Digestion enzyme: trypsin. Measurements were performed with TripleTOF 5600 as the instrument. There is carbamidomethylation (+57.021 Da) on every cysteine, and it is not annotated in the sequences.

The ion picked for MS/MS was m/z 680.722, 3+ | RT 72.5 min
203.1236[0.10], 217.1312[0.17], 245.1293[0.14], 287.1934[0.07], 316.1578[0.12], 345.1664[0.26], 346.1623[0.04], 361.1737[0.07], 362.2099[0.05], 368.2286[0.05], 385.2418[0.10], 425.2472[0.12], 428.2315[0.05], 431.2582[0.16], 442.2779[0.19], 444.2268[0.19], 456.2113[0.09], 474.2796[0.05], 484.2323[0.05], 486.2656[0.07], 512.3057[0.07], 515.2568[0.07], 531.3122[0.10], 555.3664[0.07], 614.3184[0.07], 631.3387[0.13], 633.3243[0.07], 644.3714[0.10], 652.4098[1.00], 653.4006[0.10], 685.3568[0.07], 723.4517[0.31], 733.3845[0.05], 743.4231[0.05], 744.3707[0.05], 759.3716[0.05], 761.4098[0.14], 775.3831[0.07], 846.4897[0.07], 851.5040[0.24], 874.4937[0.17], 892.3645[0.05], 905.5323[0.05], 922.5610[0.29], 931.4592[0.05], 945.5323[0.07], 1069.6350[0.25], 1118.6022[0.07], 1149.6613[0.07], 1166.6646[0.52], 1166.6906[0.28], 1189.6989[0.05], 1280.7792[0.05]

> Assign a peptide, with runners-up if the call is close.
MVNVFLGIPFAQAPLGPLR
Match confidence: almost certain
Other possibilities: none in contention

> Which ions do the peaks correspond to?
y6	652.4098
y11	1166.6646
y7	723.4517
y9	922.5610
y10	1069.6350
y8	851.5040
y4	442.2779
b4	444.2268
b8	874.4937
internal-PF	245.1293
b7	761.4098
y4-NH3	425.2472
a2	203.1236
y5	555.3664
a8	846.4897
b10	1118.6022
y11-NH3	1149.6613
y3-NH3	368.2286
b7-NH3	744.3707
y17^2	905.5323